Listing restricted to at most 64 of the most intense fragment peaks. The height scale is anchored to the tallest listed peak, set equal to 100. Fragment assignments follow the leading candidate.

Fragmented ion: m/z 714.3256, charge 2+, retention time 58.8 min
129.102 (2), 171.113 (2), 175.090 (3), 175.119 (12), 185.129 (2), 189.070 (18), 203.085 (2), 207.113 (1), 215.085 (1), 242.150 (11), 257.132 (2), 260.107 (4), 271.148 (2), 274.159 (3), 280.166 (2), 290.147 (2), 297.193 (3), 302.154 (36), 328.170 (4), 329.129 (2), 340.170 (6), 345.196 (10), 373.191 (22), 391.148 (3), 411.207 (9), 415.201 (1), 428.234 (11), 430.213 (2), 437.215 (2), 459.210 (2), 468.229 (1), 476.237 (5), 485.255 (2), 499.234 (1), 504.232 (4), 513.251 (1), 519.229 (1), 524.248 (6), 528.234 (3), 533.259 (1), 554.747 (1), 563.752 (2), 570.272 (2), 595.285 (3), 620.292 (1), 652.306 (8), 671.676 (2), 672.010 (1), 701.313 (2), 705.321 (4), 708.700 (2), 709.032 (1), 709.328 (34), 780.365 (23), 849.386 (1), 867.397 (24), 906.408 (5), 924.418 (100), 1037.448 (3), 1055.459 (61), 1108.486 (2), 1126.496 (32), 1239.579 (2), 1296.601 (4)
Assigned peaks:
175.119	y1 +R
290.147	y2 +D
437.215	y3 +F
524.248	y4 +S
595.285	y5 +A
652.306	y6 +G
709.328	y7 +G
780.365	y8 +A
867.397	y9 +S
924.418	y10 +G
1055.459	y11 +M
528.234	y11(2+)
1126.496	y12 +A
563.752	y12(2+)
1239.579	y13 +L
620.292	y13(2+)
1296.601	y14 +G
189.070	b2 +MG
302.154	b3 +L
373.191	b4 +A
504.232	b5 +M
849.386	y9-H2O
906.408	y10-H2O
1037.448	y11-H2O
519.229	y11-H2O(2+)
1108.486	y12-H2O
554.747	y12-H2O(2+)
701.313	b8-H2O
274.159	a3
345.196	a4
476.237	a5
705.321	parent-H2O(2+)
171.113	int. GL
175.090	int. AM-CO
185.129	int. LA
203.085	int. AM
242.150	int. GLA
260.107	int. AMG
Matches:
  MGLAMGSAGGASFDR: 0.99
Mods: none
Monoisotopic mass: 1426.6333 Da
Mass error: +2.3 ppm
Intensity explained: 87%
Cleavages seen: 14 of 14
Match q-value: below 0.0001
Measured neutral mass: 1426.637 Da
Order taken from the database: none

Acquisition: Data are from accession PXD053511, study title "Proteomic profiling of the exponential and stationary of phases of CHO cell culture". Sample: Cricetulus griseus. Proteolysis: trypsin. Mass spectrometer: Orbitrap Eclipse. Fragmentation method: HCD.